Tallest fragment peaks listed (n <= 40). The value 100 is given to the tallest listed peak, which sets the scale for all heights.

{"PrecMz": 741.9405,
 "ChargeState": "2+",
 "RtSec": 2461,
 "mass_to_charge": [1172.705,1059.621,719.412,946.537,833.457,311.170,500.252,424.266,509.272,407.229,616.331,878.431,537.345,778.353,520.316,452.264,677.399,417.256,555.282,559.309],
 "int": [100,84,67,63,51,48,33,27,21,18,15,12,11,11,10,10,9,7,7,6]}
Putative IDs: {"NPVLLLNPLGGFTK": "90%"}
Error: +3.9 ppm
Bond coverage: 6 of 13
Precursor neutral mass: 1481.866 Da
Ions assigned: 311.170 (b3), 407.229 (b4-NH3), 509.272 (y5), 520.316 (b5-NH3), 537.345 (b5), 719.412 (y7), 833.457 (y8), 946.537 (y9), 1059.621 (y10), 1172.705 (y11)

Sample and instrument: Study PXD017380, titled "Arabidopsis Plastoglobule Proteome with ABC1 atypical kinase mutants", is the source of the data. Biological source: Arabidopsis thaliana. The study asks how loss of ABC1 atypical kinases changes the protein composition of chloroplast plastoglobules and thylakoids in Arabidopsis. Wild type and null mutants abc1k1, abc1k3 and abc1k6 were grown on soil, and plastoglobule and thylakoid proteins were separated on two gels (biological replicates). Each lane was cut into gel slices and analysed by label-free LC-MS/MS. Recorded for this sample: strain: Col-0; time: 2.5 weeks growth; medium: soil, 16 hour photoperiod. Protease for the digest: trypsin. The peptides were measured on Q Exactive.